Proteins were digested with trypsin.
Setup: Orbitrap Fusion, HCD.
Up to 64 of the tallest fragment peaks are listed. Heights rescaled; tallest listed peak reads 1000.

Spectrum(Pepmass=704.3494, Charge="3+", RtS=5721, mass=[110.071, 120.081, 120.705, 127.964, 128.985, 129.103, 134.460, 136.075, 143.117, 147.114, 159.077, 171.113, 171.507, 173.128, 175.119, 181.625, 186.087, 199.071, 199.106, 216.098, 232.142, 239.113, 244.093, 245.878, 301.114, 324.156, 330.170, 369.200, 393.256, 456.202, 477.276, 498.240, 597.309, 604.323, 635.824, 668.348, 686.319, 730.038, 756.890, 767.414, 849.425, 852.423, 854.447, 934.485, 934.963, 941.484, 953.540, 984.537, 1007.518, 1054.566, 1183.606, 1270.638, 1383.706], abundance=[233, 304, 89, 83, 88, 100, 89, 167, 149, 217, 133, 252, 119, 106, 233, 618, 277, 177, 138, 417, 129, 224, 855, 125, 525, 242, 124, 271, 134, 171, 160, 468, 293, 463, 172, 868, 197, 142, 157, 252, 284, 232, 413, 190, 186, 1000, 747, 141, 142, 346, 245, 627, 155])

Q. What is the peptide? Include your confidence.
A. NEGLGQEISELSSVAVEHGR
Chance of being right: 0.99
Next best: none

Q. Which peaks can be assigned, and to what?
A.
y1	175.119
y2	232.142
y3	369.200
y4	498.240
y5	597.309
y6	668.348
y7	767.414
y8	854.447
y9	941.484
y10	1054.566
y11	1183.606
y12	1270.638
y12^2	635.824
y13	1383.706
y14^2	756.890
y16^2	849.425
y18^2	934.485
b2	244.093
b3	301.114
a2	216.098
internal GL-CO	143.117
internal GL	171.113
internal GQ	186.087
immonium H	110.071

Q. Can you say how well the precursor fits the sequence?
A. Compared with the calculated m/z (704.3503), the error amounts to -1.3 ppm.

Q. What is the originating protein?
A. Sporulation-specific protein (At1g22060, F4HZS8), residues 1063 to 1082; the same sequence is also encoded elsewhere (other genes: 3).

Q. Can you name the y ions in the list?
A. y1, y2, y3, y4, y5, y6, y7, y8, y9, y10, y11, y12, y13, y14, y16 and y18.